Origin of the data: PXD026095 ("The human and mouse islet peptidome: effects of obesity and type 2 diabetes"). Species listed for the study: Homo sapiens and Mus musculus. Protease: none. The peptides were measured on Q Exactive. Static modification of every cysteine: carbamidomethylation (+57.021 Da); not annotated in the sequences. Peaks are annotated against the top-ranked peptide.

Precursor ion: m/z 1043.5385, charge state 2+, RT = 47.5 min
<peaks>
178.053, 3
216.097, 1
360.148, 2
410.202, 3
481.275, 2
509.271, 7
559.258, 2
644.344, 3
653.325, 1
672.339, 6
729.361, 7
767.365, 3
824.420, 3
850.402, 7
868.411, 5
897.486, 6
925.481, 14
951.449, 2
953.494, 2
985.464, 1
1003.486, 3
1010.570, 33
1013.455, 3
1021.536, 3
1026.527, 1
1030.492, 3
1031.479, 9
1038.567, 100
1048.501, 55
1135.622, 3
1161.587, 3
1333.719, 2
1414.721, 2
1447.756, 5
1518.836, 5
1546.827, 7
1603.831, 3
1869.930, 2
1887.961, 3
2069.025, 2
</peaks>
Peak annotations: 951.449 y9; 1048.501 y10; 1161.587 y11; 1414.721 y14; 559.258 b5; 672.339 b6; 729.361 b7; 925.481 b9; 1038.567 b10; 1135.622 b11; 1333.719 b13; 1447.756 b14; 1546.827 b15; 1603.831 b16; 953.494 b19^2; 1030.492 y10-H2O; 1031.479 y10-NH3; 1021.536 b10-NH3; 1887.961 b19-H2O; 644.344 a6; 897.486 a9; 1010.570 a10; 1518.836 a15; 216.097 internal-TN; 360.148 internal-GSNT; 410.202 internal-PPTN; 509.271 internal-PPTNV
Match: RSSNNLGPVLPPTNVGSNTY-[-0.9840]
How sure: 0.99
Modifications: amidation on the C-terminus; Molecular formula: C89H144N28O30; Theoretical neutral mass: 2085.0603 Da; Error: +1.0 ppm; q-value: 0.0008; Protein match: Islet amyloid polypeptide (Iapp, P12968); Location: 55-74; Observed mass: 2085.062 Da; Order not shown by the fragments: R1-N5, P8-V9, P12-T13, S17-T19